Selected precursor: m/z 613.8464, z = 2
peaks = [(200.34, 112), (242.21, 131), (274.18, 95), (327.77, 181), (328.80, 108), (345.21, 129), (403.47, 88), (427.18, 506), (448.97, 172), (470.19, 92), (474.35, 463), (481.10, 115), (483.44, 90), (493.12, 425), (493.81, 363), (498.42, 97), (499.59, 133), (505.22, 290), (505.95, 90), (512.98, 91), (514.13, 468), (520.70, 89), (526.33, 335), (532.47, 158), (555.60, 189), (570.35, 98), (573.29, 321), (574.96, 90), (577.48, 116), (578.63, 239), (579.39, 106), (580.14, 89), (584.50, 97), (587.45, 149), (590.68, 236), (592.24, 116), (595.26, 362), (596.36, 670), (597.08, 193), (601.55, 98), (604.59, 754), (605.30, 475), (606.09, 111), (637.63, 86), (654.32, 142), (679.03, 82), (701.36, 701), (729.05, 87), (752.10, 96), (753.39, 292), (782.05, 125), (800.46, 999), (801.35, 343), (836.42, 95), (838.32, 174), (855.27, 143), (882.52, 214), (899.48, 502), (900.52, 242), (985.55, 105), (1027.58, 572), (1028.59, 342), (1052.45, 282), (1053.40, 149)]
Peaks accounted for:
y2 +VR	274.18
y3 +A	345.21
y4 +E	474.35
y5 +V	573.29
y6 +Q	701.36
y7 +V	800.46
y8 +V	899.48
y9 +Q	1027.58
y9^2	514.13
b4	427.18
b5 +V	526.33
b6 +Q	654.32
b7 +V	753.39
b10 +EAV	1052.45
b8 or y8-NH3	882.52
parent-H2O^2	604.59
y7 isotope	801.35
y8 isotope	900.52
y9 isotope	1028.59
b10 isotope	1053.40
First choice: AQQVVQVEAVR
Certainty: 99%
Next best: none in contention
Modified residues: none; Monoisotopic mass: 1225.6779 Da; Matched intensity: 52%; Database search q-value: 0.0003; Source protein: Nucleoid-associated protein (KP509_29G037500, A0A8T2R610); Protein positions: 84-94; Taxon: Ceratopteris richardii; Neutral mass: 1225.678 Da

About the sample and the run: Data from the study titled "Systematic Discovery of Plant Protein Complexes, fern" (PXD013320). In terms of species, the sample is from Ceratopteris richardii. Experimental condition: run type: fraction series; material: frond extract; extract: native extract, size exclusion chromatography. Protein cleavage by trypsin. Source instrument: Orbitrap Fusion. Fragments were measured at unit resolution, so match them within 0.5 m/z.